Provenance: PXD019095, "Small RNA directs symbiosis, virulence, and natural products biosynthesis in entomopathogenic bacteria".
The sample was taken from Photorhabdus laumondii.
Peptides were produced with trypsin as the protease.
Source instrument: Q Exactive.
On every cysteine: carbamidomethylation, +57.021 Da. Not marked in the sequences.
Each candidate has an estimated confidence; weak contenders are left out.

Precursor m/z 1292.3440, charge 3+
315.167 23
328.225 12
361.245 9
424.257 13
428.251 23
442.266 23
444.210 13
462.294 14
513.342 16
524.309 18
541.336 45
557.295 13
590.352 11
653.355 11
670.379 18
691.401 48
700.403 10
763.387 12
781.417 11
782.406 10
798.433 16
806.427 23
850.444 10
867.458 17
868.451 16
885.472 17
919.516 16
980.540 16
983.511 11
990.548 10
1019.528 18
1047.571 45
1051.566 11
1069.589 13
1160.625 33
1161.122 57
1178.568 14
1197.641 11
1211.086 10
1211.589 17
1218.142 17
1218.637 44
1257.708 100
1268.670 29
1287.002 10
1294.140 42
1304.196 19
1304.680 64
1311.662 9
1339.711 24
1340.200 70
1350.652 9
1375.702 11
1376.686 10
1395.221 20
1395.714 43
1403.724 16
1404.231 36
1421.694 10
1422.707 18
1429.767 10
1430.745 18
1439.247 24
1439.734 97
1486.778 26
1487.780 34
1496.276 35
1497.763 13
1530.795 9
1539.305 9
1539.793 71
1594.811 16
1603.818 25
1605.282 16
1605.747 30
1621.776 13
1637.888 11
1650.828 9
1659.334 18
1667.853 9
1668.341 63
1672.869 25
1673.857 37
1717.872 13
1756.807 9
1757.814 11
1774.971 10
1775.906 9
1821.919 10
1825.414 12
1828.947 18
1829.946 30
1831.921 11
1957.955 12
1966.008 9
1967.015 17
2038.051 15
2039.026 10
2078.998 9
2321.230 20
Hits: unknown
Observed mass: 3874.010 Da